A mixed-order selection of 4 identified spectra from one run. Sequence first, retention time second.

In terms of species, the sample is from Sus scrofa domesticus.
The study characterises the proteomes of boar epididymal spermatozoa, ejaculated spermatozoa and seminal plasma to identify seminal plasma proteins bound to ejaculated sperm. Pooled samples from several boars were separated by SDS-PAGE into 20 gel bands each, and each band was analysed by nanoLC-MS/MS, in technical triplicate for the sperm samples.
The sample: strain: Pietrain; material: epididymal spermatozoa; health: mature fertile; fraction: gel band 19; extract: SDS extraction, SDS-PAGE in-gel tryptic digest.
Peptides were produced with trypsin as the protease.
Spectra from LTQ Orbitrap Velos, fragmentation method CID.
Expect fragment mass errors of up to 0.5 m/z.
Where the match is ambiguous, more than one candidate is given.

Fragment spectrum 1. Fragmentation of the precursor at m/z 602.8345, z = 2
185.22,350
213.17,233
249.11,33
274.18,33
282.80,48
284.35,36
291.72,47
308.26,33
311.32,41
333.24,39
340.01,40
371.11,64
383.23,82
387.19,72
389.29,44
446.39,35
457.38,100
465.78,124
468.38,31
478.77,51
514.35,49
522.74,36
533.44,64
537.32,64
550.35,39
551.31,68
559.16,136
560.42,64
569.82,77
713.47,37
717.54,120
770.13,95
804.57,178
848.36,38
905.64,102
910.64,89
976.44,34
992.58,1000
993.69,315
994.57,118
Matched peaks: 457.38 (y3); 717.54 (y5); 804.57 (y6); 905.64 (y7); 992.58 (y8); 213.17 (b2); 383.23 (b4-H2O); 185.22 (a2); 993.69 (y8 M+1)
Peptide candidates:
1. LVSTSLFYFK (firm, 99%)
tR = 67.2 min

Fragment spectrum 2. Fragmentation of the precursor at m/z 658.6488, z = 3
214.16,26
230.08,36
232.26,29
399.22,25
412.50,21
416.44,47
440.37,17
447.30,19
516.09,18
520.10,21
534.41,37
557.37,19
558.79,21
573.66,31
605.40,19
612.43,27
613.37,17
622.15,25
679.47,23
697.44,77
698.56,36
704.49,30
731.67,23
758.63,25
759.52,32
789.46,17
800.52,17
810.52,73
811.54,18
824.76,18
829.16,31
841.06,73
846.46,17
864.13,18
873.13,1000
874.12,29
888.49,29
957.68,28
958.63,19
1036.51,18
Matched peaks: 447.30 (y3); 534.41 (y4); 697.44 (y5); 810.52 (y6); 957.68 (y7); 731.67 (y11++); 873.13 (y14++); 679.47 (y5-H2O); 698.56 (y5 M+1); 811.54 (y6 M+1); 958.63 (y7 M+1)
Peptide candidates:
1. TKPADDEM[Oxidation]LFIYSHYK (firm, 99%)
tR = 43.5 min

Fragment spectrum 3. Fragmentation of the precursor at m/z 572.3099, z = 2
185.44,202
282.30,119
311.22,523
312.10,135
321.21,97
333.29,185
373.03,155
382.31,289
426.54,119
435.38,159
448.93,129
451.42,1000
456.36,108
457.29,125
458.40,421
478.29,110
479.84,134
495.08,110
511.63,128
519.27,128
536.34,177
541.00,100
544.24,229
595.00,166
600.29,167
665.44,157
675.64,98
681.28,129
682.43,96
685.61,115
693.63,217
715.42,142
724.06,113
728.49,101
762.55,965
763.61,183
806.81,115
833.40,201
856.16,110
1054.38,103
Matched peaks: 451.42 (y3); 665.44 (y5); 333.29 (y5++); 762.55 (y6); 833.40 (y7); 311.22 (b3); 382.31 (b4); 693.63 (b7); 763.61 (y6 M+1)
Peptide candidates:
1. [Gln->pyro-Glu]-QAQAPTIYLR (good, 95%)
tR = 60.8 min

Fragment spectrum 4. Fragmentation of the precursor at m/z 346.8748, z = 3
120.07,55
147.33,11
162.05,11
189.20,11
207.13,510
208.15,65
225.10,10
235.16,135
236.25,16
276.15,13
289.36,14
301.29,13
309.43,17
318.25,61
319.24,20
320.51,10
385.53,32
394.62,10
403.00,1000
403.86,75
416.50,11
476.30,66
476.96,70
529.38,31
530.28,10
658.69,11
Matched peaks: 529.38 (y4); 403.00 (y6++); 476.30 (y7++); 318.25 (y7+++); 235.16 (b2); 207.13 (a2); 120.07 (immonium F); 530.28 (y4 M+1)
Peptide candidates:
1. SFFQLLRK (firm, 99%)
tR = 50.5 min